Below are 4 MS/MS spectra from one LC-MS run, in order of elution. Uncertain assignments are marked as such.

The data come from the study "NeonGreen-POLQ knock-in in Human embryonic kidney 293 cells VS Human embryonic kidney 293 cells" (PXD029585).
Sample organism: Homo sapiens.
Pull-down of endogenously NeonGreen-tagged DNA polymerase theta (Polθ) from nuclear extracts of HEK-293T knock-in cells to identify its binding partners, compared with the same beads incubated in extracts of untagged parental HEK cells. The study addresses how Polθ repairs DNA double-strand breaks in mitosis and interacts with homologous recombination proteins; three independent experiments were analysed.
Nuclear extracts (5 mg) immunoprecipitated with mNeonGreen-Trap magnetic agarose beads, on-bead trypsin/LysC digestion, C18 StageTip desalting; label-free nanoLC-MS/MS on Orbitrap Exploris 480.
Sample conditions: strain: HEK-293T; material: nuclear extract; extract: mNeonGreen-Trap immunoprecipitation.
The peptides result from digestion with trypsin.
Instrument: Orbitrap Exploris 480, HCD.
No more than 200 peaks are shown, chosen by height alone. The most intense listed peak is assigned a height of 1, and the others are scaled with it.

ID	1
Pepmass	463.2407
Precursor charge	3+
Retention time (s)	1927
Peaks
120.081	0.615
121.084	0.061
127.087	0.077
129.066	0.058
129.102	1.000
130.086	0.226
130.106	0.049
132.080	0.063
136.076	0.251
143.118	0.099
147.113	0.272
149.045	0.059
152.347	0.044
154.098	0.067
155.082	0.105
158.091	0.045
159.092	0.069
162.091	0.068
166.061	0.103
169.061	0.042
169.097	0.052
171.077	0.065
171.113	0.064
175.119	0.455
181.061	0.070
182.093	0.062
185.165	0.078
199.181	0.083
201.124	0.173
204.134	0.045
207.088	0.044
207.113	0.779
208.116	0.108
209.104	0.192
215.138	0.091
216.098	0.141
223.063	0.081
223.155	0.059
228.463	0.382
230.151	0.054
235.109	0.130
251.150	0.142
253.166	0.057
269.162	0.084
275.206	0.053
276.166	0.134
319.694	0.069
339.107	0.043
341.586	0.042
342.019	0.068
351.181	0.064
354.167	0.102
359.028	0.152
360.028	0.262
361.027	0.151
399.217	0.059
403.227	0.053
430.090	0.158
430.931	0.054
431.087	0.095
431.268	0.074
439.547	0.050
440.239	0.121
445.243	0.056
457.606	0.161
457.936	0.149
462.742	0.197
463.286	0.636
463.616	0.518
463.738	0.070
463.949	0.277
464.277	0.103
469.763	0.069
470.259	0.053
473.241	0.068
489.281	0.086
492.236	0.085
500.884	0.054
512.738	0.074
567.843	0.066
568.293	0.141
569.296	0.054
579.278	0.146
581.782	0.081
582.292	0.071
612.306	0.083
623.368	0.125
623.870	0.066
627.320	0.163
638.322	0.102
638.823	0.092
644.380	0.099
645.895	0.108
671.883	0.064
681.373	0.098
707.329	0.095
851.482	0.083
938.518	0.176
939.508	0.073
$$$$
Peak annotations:
ion	m/z
imm F	120.081
imm F 13C	121.084
y(1)-NH3+	158.091
y(1)+	175.119
a(2)+	207.113
a(2)+ 13C	208.116
b(2)+	235.109
y(3)+	440.239
y(8)++	469.763
y(4)+	568.293
y(4)+ 13C	569.296
y(5)+	681.373
b(7)+	707.329
y(7)+	851.482
y(8)+	938.518
ID: SFSQSGLIQHQR
Assignment confidence: secure

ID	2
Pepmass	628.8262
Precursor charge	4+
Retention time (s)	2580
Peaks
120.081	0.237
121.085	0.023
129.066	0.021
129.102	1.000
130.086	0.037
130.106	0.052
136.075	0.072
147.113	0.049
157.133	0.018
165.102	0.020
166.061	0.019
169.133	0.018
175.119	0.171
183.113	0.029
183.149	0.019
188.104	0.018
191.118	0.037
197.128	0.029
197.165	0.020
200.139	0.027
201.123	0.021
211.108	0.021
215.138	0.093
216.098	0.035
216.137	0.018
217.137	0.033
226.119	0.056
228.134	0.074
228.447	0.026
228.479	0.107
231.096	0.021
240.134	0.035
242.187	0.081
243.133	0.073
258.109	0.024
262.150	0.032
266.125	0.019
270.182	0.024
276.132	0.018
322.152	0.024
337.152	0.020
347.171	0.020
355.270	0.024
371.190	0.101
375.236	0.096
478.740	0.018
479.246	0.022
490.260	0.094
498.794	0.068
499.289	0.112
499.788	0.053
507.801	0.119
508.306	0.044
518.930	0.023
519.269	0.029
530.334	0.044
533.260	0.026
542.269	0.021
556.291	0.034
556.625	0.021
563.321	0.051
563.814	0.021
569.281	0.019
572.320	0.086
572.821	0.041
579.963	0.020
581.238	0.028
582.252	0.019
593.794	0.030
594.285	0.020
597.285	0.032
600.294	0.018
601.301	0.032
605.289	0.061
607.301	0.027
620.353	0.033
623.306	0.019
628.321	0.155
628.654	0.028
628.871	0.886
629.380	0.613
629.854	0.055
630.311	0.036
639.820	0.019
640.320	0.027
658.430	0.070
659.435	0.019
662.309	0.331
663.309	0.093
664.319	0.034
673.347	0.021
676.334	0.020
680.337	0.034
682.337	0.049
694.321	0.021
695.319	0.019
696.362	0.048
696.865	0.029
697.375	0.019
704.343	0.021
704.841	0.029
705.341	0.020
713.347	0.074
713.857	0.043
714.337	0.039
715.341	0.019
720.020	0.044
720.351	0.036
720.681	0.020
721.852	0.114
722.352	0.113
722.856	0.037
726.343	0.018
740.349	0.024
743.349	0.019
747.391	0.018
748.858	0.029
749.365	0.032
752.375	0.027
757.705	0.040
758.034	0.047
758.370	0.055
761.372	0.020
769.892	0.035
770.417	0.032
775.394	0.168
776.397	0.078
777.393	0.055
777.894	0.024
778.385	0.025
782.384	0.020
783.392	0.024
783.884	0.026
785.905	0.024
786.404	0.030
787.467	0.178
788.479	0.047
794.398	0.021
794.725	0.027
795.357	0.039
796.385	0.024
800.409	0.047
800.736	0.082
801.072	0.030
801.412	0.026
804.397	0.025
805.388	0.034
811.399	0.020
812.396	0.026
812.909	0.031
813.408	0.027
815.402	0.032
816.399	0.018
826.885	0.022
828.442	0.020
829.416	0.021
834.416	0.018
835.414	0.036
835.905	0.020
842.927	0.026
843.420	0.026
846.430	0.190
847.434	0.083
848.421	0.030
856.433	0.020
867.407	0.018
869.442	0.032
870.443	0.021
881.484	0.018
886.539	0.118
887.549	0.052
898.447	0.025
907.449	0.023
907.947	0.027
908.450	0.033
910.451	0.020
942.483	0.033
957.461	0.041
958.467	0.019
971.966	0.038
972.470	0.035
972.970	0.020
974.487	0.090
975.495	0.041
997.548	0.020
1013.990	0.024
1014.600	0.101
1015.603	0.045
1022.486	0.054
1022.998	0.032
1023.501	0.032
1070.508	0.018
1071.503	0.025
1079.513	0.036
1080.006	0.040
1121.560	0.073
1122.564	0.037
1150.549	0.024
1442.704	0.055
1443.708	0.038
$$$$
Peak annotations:
ion	m/z
imm F	120.081
imm F 13C	121.085
b(3)-H2O++	169.133
y(1)+	175.119
b(2)+	242.187
y(2)+	262.150
internal-PSH	322.152
internal-FQA	347.171
b(3)+	355.270
y(3)+	375.236
y(9)-H2O++	478.740
y(4)+	490.260
b(14)+++	556.291
b(14)+++ 13C	556.625
b(15)+++	579.963
y(5)+	605.289
y(6)+	662.309
y(6)+ 13C	663.309
y(6)+ 13C2	664.319
b(12)++	696.362
b(12)++ 13C	696.865
b(19)+++	713.347
y(19)+++	720.020
y(19)+++ 13C	720.351
y(19)+++ 13C2	720.681
y(13)++	721.852
y(13)++ 13C	722.352
y(13)++ 13C2	722.856
y(20)+++	757.705
y(20)+++ 13C	758.034
y(20)+++ 13C2	758.370
b(13)++	769.892
y(7)+	775.394
y(7)+ 13C	776.397
y(7)+ 13C2	777.393
y(14)++	785.905
y(14)++ 13C	786.404
y(21)+++	800.409
b(7)+	828.442
y(8)-NH3+	829.416
y(15)-NH3++	834.416
y(15)++	842.927
y(8)+	846.430
y(8)+ 13C	847.434
b(15)++	869.442
y(16)-H2O++	898.447
y(16)++	907.449
y(16)++ 13C	907.947
y(16)++ 13C2	908.450
b(8)+	942.483
y(9)-NH3+	957.461
y(9)-NH3+ 13C	958.467
y(17)++	971.966
y(17)++ 13C	972.470
y(17)++ 13C2	972.970
y(9)+	974.487
y(9)+ 13C	975.495
y(18)-NH3++	1013.990
y(18)++	1022.486
y(19)-H2O++	1070.508
y(19)++	1079.513
y(19)++ 13C	1080.006
y(10)+	1121.560
y(10)+ 13C	1122.564
y(13)+	1442.704
y(13)+ 13C	1443.708
ID: IKLNTEENKPSHFQALGDDISR
Assignment confidence: secure
Probably mixed in: LEQVEKELLR, charge 2, m/z 628.86; its peaks: b(2)+ 243.133, b(3)+ 371.190, y(6)+ 787.467, y(7)+ 886.539, y(8)+ 1014.600

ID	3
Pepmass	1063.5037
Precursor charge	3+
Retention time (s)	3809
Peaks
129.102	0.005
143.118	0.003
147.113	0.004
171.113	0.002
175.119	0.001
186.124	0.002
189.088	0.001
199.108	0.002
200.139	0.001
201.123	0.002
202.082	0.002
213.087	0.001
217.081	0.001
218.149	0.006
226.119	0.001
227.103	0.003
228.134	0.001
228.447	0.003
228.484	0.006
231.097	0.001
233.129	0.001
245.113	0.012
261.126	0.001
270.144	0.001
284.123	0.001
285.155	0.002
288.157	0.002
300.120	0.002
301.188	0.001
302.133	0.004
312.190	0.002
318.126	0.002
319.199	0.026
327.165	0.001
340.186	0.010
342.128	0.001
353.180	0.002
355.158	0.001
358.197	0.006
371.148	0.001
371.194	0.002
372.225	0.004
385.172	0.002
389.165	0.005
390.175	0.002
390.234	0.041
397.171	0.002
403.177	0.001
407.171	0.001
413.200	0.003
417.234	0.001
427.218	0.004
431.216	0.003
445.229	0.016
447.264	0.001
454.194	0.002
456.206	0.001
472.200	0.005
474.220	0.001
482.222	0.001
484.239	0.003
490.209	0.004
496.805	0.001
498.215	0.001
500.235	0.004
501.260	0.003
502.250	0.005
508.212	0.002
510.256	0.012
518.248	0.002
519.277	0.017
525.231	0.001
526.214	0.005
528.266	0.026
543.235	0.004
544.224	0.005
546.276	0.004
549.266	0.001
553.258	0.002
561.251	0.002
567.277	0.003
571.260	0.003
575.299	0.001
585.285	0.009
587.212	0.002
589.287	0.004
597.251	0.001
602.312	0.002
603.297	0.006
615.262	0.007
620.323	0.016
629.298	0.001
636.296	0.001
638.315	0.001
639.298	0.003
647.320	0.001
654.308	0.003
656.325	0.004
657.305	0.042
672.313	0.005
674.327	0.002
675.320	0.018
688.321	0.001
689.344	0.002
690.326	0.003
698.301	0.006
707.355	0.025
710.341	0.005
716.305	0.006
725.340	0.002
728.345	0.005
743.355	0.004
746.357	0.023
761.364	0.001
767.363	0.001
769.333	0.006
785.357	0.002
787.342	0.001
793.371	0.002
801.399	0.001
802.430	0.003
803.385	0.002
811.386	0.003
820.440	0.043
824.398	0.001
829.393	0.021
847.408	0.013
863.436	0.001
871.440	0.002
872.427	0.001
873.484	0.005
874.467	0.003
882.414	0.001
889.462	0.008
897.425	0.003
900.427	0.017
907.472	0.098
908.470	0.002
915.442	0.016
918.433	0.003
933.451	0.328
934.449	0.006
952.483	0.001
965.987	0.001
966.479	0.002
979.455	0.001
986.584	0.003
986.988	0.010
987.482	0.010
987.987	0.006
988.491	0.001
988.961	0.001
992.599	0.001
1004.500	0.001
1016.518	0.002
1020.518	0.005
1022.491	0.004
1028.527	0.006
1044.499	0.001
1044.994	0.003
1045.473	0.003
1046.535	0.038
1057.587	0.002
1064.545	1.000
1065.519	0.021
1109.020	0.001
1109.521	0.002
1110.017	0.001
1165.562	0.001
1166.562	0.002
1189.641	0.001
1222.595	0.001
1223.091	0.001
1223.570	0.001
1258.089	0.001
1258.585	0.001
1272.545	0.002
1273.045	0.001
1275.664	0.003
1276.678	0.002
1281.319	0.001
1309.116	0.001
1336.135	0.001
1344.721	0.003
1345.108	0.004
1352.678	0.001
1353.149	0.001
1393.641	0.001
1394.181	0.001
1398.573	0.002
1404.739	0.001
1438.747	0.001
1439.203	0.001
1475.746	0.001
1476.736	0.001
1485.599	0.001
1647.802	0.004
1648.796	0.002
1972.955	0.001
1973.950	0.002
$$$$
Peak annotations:
ion	m/z
a(2)+	143.118
b(2)+	171.113
y(1)+	175.119
b(3)+	285.155
b(4)-NH3+	355.158
y(4)+	447.264
y(16)++	824.398
y(8)+	873.484
y(19)++	986.988
y(19)++ 13C	987.482
y(19)++ 13C2	987.987
y(19)++ 13C3	988.491
y(20)++	1044.499
y(20)++ 13C	1044.994
y(10)+	1057.587
y(21)++	1109.020
y(21)++ 13C	1109.521
y(21)++ 13C2	1110.017
y(22)++	1165.562
y(23)++	1222.595
y(23)++ 13C	1223.091
y(24)++	1258.089
y(24)++ 13C	1258.585
y(12)+	1275.664
y(13)+	1404.739
y(14)+	1475.746
y(14)+ 13C	1476.736
y(16)+	1647.802
y(16)+ 13C	1648.796
y(19)+	1972.955
y(19)+ 13C	1973.950
ID: GINSNSTANLEDPEVGDAESMAISEPIKGSR
Assignment confidence: uncertain

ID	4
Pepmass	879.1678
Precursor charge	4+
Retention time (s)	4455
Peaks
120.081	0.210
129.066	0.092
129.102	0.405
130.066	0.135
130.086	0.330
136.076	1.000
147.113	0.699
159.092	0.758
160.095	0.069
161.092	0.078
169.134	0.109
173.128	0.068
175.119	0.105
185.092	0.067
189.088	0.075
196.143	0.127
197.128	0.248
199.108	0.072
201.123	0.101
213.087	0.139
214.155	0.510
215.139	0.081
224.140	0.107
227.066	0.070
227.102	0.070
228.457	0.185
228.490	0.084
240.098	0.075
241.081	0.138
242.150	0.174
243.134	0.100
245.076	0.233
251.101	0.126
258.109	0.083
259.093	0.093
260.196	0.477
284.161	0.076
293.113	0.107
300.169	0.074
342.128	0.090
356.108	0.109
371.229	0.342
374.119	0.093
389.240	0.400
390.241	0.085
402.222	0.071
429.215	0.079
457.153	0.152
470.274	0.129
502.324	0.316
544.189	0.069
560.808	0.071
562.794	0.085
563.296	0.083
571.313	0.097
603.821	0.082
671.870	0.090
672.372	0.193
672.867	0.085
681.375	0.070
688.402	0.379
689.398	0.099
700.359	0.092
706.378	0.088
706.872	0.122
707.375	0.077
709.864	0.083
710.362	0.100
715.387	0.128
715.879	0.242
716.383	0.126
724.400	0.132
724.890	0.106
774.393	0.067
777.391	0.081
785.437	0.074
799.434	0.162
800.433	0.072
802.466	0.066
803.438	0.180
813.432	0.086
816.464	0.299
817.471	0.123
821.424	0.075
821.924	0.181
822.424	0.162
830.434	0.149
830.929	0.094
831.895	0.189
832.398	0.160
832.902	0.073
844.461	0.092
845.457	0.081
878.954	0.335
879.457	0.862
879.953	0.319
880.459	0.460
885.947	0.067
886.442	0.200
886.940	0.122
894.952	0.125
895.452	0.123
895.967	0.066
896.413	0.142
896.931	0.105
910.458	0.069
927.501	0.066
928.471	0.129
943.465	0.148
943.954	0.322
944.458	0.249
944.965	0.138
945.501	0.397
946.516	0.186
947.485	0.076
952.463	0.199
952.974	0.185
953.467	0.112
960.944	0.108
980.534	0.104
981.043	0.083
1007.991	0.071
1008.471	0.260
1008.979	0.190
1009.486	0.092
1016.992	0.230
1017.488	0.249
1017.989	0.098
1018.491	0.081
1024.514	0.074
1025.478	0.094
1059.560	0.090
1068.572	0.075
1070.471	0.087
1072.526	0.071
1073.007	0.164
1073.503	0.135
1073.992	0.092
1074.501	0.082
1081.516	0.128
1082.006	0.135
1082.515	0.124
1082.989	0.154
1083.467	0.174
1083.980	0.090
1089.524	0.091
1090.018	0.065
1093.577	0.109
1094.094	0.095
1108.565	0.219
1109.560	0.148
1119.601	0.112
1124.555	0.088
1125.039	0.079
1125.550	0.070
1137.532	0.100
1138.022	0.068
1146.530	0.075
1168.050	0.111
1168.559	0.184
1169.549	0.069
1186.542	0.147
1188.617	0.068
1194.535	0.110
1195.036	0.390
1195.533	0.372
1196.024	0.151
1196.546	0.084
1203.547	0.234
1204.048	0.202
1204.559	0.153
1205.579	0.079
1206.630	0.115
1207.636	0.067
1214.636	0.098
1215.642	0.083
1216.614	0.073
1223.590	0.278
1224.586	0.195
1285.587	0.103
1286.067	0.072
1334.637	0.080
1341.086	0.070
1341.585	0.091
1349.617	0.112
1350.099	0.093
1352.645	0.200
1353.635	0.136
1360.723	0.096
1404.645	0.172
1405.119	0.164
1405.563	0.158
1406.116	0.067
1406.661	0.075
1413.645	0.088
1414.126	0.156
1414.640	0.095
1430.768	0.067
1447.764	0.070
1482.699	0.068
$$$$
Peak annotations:
ion	m/z
imm F	120.081
y(1)-H2O+	129.102
y(1)-NH3+	130.086
imm Y	136.076
y(1)+	147.113
imm W	159.092
imm W 13C	160.095
internal-PV-CO	169.134
internal-PS	185.092
internal-PV	197.128
internal-PD	213.087
a(2)+	214.155
internal-LE-CO	215.139
b(2)-H2O+	224.140
internal-DE-H2O	227.066
internal-EQ-H2O	240.098
internal-EE-H2O	241.081
b(2)+	242.150
internal-LE	243.134
internal-DE	245.076
internal-EQ	258.109
internal-EE	259.093
y(2)+	260.196
internal-PSV	284.161
internal-YE	293.113
internal-WL	300.169
internal-PDE	342.128
internal-EDE-H2O	356.108
y(3)-H2O+	371.229
internal-EDE	374.119
y(3)+	389.240
y(3)+ 13C	390.241
internal-WLE	429.215
y(4)+	502.324
b(12)-H2O++	671.870
b(12)-NH3++	672.372
y(5)+	688.402
b(13)-H2O++	715.387
b(13)-NH3++	715.879
b(13)-NH3++ 13C	716.383
b(13)++	724.400
b(7)-NH3+	785.437
y(6)-NH3+	799.434
y(6)-NH3+ 13C	800.433
b(7)+	802.466
y(6)+	816.464
y(6)+ 13C	817.471
b(15)-H2O++	821.424
b(15)-NH3++	821.924
b(15)-NH3++ 13C	822.424
b(15)++	830.434
b(15)++ 13C	830.929
b(16)-H2O++	885.947
b(16)-NH3++	886.442
b(16)-NH3++ 13C	886.940
b(16)++	894.952
b(16)++ 13C	895.452
y(7)-H2O+	927.501
y(7)-NH3+	928.471
b(17)-H2O++	943.465
b(17)-NH3++	943.954
b(17)-NH3++ 13C	944.458
b(17)-NH3++ 13C2	944.965
y(7)+	945.501
b(17)++	952.463
b(18)-H2O++	1007.991
b(18)-NH3++	1008.471
b(18)-NH3++ 13C	1008.979
b(18)-NH3++ 13C2	1009.486
b(18)++	1016.992
b(18)++ 13C	1017.488
b(18)++ 13C2	1017.989
b(18)++ 13C3	1018.491
b(19)-NH3++	1073.007
b(19)-NH3++ 13C	1073.503
b(19)++	1081.516
y(8)+	1108.565
y(8)+ 13C	1109.560
b(20)-NH3++	1137.532
b(21)-H2O++	1194.535
b(21)-NH3++	1195.036
b(21)-NH3++ 13C	1195.533
b(21)++	1203.547
b(21)++ 13C	1204.048
b(21)++ 13C2	1204.559
y(9)-H2O+	1205.579
y(9)+	1223.590
y(9)+ 13C	1224.586
y(10)-H2O+	1334.637
b(23)-NH3++	1341.086
b(23)-NH3++ 13C	1341.585
b(23)++	1349.617
y(10)+	1352.645
b(24)-H2O++	1404.645
b(24)-NH3++	1405.119
b(24)++	1413.645
b(13)-NH3+	1430.768
b(13)+	1447.764
ID: QLPVAHRPSVFQSPDEDEEEDYEQWLEIK
Assignment confidence: secure